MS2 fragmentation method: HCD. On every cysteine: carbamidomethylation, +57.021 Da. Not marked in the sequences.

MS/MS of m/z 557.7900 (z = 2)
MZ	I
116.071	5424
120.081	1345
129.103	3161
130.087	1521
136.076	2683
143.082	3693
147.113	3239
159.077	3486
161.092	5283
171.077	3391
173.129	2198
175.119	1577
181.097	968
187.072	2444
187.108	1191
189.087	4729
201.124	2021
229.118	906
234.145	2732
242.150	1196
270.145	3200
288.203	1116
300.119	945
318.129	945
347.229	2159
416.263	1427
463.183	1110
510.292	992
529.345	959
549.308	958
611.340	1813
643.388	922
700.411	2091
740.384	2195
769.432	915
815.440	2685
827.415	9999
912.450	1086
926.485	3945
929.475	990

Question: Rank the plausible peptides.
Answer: STVSETYLSK
Confidence: highly likely, 90%
Other contenders: none

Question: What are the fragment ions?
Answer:
147.113  y1
234.145  y2
347.229  y3
510.292  y4
611.340  y5
740.384  y6
827.415  y7
926.485  y8
189.087  b2
129.103  y1-H2O
130.087  y1-NH3
171.077  b2-H2O
270.145  b3-H2O
161.092  a2
173.129  int(TV-CO)
187.108  int(VS)
201.124  int(TV)
300.119  int(SET-H2O)
318.129  int(SET)
136.076  immonium Y

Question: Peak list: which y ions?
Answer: y1, y2, y3, y4, y5, y6, y7 and y8.

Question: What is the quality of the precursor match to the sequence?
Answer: theoretical_mz=557.7850; error=+9.0 ppm.

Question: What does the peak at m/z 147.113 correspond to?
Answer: It is y1 at m/z 147.113: the last residue (K), charge 1+.